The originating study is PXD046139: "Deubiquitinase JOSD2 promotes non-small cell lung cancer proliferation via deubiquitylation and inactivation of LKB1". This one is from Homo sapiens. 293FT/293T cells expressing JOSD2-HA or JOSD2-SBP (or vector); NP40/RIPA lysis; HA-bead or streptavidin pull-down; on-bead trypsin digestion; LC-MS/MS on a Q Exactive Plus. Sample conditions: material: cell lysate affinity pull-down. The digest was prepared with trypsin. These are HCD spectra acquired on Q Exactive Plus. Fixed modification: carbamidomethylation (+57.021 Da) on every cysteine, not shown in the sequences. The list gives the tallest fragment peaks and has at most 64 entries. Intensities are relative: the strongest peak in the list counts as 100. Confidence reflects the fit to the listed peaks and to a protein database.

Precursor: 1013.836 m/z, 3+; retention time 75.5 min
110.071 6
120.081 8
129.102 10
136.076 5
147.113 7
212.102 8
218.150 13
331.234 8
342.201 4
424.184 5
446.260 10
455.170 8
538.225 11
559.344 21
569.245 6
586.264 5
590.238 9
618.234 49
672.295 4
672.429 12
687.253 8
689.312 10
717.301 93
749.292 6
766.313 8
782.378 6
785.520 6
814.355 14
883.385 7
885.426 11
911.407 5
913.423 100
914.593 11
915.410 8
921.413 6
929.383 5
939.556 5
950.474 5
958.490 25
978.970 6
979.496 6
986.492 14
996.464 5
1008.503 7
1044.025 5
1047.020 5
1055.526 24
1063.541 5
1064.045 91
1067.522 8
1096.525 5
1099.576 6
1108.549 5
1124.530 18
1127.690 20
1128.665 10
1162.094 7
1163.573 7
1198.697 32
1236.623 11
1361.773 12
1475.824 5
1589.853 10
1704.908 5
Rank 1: MADHYVPVPGGPNN[+0.9840]NNYANVELILDIAK (prob. 0.50) / MADHYVPVPGGPN[+0.9840]NNNYANVELILDIAK (prob. 0.35) / MADHYVPVPGGPNNN[+0.9840]NYANVELILDIAK (prob. 0.10)
Same sequence; the site is what is uncertain.
Source protein: Acetyl-CoA carboxylase 1 (ACACA, Q13085)
Location: 171-198
Taxon: Homo sapiens
Measured neutral mass: 3038.486 Da
Explained peaks for the first candidate: H immonium (110.071); y1-H2O (129.102); Y immonium (136.076); y1 (147.113); int(PN) (212.102); y2 (218.150); y3 (331.234); int(VEL) (342.201); y4 (446.260); b4 (455.170); int(PGGPNN[+0.9840]) (538.225); y5 (559.344); a5 (590.238); b5 (618.234); y6 (672.429); a6 (689.312); b6 (717.301); y7 (785.520); b7 (814.355); a8 (885.426); b8 (913.423); y17^2 (958.490); y20-NH3^2 (1055.526); y20^2 (1064.045); a11 (1096.525); b11 (1124.530); y22^2 (1162.094); y11 (1198.697); y12 (1361.773); y13 (1475.824); y14 (1589.853)